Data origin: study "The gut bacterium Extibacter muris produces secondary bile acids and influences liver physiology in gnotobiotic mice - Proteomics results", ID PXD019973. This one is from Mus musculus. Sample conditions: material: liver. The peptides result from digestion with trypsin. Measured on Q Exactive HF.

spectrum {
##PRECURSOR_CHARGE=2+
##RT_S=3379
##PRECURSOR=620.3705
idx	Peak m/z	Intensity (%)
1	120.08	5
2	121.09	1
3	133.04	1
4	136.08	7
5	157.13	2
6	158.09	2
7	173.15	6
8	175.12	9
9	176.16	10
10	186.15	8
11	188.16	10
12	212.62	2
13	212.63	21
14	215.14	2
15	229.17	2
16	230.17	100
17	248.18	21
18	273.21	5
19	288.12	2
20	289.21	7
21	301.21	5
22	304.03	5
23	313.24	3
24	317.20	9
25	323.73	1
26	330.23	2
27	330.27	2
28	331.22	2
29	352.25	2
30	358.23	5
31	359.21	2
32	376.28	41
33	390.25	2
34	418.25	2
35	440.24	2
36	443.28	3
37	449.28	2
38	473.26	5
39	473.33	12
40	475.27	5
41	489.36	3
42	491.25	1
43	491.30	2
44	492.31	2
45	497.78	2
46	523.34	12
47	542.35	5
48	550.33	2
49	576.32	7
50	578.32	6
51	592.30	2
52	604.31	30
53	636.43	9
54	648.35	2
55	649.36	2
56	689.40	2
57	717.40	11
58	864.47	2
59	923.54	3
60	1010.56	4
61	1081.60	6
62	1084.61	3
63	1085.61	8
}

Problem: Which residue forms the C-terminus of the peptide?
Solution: K = lysine.

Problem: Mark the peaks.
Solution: 120.08 = imm(F), 121.09 = imm(F)+i, 230.17 = cleaved tag, 288.12 = int. TGE, 289.21 = a1, 317.20 = b1, 376.28 = y1, 390.25 = a2, 418.25 = b2, 475.27 = b3, 523.34 = y2, 576.32 = a4, 604.31 = b4, 636.43 = y3, 689.40 = a5, 717.40 = b5, 864.47 = b6, 923.54 = y6

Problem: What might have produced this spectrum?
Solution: (tmt)-STGEIFK(tmt), 99%

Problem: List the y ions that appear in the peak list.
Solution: y1, y2, y3 and y6.

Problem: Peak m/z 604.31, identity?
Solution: What appears at m/z 604.31 is b4, namely the first 4 residues (STGE), charge 1+.

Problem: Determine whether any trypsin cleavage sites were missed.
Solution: None were missed.